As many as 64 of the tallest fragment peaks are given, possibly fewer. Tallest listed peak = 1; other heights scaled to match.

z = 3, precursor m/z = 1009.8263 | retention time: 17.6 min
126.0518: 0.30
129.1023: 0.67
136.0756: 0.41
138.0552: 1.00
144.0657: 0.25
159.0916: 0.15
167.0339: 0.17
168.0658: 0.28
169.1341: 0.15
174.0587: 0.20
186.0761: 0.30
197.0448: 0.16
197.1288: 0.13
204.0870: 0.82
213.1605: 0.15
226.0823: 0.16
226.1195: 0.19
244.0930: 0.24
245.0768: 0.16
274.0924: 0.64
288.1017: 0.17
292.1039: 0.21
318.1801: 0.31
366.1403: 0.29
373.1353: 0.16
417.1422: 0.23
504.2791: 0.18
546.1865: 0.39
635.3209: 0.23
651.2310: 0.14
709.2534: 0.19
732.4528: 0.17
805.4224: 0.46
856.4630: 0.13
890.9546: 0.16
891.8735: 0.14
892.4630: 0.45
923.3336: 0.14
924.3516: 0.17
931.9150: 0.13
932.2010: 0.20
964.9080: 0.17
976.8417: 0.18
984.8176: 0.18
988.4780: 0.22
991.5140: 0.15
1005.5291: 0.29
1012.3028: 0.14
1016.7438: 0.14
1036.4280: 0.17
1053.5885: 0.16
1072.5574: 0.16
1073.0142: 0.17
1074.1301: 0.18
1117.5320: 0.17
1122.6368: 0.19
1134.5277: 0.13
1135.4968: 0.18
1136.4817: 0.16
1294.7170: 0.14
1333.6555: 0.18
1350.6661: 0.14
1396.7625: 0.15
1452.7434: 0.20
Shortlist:
  [+42.0106]-MNEEYDVIVLGTGLTECILSGIMSVNGK (99%)
Modified residues: acetylation on the N-terminus; Monoisotopic mass: 3026.4650 Da; Matched intensity: 34%; Cleavages seen: 15 of 27; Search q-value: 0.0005; Residues the ladder does not order: D6-V7, L10-T15, E16-I18, G21-I22, S24-V25, N26-K28
Fragment annotation:
ion	m/z
y3	318.1801
y5	504.2791
y6	635.3209
y8	805.4224
y9	892.4630
y10	1005.5291
y13	1350.6661
b1	174.0587
b2	288.1017
b3	417.1422
b4	546.1865
b5	709.2534
b7	923.3336
b8	1036.4280
b9	1135.4968
y1-H2O	129.1023
y13-NH3	1333.6555
int(NEE)	373.1353
imm Y	136.0756

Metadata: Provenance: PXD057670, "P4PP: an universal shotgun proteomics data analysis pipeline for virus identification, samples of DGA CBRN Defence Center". Conditions of this sample: strain: Vero; material: cell culture supernatant; extract: SP3 bead-based trypsin digest. enzyme=trypsin. Instrument used: Q Exactive.